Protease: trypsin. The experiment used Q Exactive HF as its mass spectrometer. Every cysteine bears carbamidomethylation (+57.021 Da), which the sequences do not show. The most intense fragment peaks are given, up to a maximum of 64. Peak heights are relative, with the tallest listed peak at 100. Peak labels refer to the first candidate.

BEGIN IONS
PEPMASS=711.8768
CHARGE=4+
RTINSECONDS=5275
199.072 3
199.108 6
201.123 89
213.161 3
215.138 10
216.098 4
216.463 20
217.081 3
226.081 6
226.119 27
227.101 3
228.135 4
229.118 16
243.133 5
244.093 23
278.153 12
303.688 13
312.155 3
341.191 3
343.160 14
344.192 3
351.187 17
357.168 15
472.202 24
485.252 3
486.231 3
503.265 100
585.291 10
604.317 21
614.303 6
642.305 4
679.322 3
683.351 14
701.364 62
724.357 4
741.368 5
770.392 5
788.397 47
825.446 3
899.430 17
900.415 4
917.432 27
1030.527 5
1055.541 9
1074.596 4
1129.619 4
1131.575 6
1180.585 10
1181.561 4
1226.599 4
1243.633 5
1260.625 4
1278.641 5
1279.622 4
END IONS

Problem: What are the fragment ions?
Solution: 278.153: y2 +MK | 503.265: y4 +PQ | 604.317: y5 +T | 701.364: y6 +P | 351.187: y6^2+ | 788.397: y7 +S | 917.432: y8 +E | 1030.527: y9 +L | 1131.575: y10 +T | 1278.641: y11 +F | 229.118: b2 +DL | 343.160: b3 +N | 472.202: b4 +E | 585.291: b5 +L | 642.305: b6 +G | 741.368: b7 +V | 1055.541: b10 +KAD | 1226.599: b12 +GN | 485.252: b14^3+ +KV | 486.231: y4-NH3 | 683.351: y6-H2O | 770.392: y7-H2O | 899.430: y8-H2O | 900.415: y8-NH3 | 1260.625: y11-H2O | 724.357: b7-NH3 | 201.123: a2 | 199.072: int. ES-H2O | 199.108: int. PT | 213.161: int. VI | 215.138: int. TL | 216.098: int. NE-CO | 217.081: int. ES | 226.081: int. NE-H2O | 226.119: int. PQ | 228.135: int. LN | 243.133: int. EL | 244.093: int. NE

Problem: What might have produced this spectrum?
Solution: DLNELGVKADGNKVIFTLESPTPQMK, 0.99

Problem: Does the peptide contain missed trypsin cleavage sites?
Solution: The count is 2, after K8 and K13.

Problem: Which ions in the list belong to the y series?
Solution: y2, y4, y5, y6, y7, y8, y9, y10 and y11.

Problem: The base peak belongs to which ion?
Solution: The peak at m/z 503.265 is the ion y4, which here means the last 4 residues (PQMK), charge 1+.